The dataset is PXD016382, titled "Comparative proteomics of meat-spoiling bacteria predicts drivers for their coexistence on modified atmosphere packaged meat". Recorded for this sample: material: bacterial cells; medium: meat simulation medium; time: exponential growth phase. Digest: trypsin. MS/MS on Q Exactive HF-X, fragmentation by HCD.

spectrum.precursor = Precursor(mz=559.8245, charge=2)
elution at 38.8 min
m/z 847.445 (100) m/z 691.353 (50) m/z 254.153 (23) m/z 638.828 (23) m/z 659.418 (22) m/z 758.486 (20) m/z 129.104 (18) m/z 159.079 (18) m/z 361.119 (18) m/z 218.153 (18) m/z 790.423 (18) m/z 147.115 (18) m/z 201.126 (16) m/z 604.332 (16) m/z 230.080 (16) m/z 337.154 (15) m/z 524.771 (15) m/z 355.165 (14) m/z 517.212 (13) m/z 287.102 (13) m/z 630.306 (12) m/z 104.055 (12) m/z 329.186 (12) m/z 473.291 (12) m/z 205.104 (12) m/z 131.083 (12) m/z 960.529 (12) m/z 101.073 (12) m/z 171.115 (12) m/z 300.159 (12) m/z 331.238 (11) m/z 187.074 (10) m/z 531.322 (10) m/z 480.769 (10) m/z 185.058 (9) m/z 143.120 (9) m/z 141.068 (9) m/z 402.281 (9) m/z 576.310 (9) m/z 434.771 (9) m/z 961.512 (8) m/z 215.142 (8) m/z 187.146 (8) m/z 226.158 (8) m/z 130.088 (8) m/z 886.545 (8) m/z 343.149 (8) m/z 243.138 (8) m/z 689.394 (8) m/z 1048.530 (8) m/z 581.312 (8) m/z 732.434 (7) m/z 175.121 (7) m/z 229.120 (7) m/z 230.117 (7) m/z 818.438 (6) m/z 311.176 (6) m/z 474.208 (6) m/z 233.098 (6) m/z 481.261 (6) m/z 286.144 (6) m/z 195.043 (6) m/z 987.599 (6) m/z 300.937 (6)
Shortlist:
1. MTQVTAQLVK | 99%
PTMs: none; Theoretical neutral mass: 1117.6165 Da; Precursor mass error: +16.0 ppm; Explained intensity: 19%; Backbone bonds with an ion: 5 of 9; Protein: Elongation factor Ts (tsf, A0AAW8RBL8); Location: 1-10; Taxon: Carnobacterium divergens; Observed mass: 1117.634 Da; Order taken from the database: T5-V9
Fragment matches:
659.418 → y_6+
758.486 → y_7+
129.104 → y_1-H2O+
147.115 → y_1+
104.055 → imm(M)
205.104 → a_2+
101.073 → imm(Q)
434.771 → y_8-H2O++
130.088 → y_1-NH3+
886.545 → y_8+
343.149 → b_3-H2O+
233.098 → b_2+
987.599 → y_9+
Further peaks fit a co-eluting peptide: GTIGVC(+57.02)EAIAK (2+), giving b_2+ 159.079, y_2+ 218.153, b_4+ 329.186, y_3+ 331.238, y_5+ 531.322, y_6+ 691.353, y_7+ 790.423, y_8+ 847.445, y_9+ 960.529